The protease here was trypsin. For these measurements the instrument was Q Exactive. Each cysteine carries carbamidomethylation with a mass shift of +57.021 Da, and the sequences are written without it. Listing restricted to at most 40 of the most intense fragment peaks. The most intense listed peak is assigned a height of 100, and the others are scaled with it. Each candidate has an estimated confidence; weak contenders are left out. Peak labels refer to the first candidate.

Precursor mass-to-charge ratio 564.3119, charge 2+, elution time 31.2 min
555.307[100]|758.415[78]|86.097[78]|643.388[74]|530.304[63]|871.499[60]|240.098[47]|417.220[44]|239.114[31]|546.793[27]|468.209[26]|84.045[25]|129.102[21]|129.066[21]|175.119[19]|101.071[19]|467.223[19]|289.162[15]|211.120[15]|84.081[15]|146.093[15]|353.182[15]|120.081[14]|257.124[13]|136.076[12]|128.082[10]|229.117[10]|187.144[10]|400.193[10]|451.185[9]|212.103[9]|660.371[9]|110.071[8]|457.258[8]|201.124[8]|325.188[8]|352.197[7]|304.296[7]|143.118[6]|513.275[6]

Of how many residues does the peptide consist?
The peptide has 9 residues.

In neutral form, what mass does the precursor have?
Applying (m/z − 1.00728) × 2 yields 1126.609 Da.

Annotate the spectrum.
555.307  prec-H2O²⁺
758.415  y_6
86.097  imm. L/I
643.388  y_5
530.304  y_4
871.499  y_7
240.098  b_2-NH3
417.220  y_3
239.114  b_2-H2O
468.209  b_4-NH3
84.045  imm. Q-NH3
175.119  y_1
101.071  a_1
467.223  b_4-H2O
289.162  y_2
353.182  b_3-NH3
257.124  b_2
229.117  int LD
400.193  y_3-NH3
201.124  int LD-CO
352.197  b_3-H2O
513.275  y_4-NH3

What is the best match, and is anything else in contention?
QQLDLLQNR
Assignment confidence: 0.99

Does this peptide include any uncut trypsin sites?
None.

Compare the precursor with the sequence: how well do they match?
Referenced to the computed m/z of 564.3120, the error is -0.2 ppm.